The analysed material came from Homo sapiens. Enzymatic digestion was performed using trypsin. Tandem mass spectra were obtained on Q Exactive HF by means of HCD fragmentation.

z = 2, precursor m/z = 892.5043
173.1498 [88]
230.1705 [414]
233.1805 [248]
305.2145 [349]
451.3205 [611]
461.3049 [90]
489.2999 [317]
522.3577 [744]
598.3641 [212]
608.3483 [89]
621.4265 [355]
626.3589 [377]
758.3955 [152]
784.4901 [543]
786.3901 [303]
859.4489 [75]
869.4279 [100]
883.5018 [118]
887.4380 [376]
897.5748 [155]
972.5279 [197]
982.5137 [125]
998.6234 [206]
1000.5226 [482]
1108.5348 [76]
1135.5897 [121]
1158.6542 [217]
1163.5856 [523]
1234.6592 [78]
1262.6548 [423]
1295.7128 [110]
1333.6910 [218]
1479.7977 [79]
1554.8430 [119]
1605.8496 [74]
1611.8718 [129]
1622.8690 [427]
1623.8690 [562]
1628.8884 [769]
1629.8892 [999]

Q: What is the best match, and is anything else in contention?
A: [TMTpro]-PSHC[Carbamidomethyl]TIYVAK[TMTpro] (prob. 99%)

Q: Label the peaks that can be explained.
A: cleaved tag (305.21), y1 (451.32), a2 (461.30), b2 (489.30), y2 (522.36), a3 (598.36), b3-H2O (608.35), y3 (621.43), b3 (626.36), a4 (758.40), y4 (784.49), b4 (786.39), a5 (859.45), b5-H2O (869.43), precursor-H2O++ (883.50), b5 (887.44), y5 (897.57), a6 (972.53), b6-H2O (982.51), y6 (998.62), b6 (1000.52), a7 (1135.59), y7 (1158.65), b7 (1163.59), a8 (1234.66), b8 (1262.65), y8 (1295.71), b9 (1333.69)

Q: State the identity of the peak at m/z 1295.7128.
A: m/z 1295.7128 is due to y8, that is, the last 8 residues (HCTIYVAK), charge 1+.

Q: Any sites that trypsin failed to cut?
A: No site was missed.

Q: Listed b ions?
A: b2, b3, b4, b5, b6, b7, b8 and b9.

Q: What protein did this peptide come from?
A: Leucine--tRNA ligase, cytoplasmic (LARS1, Q9P2J5), residues 933 to 942.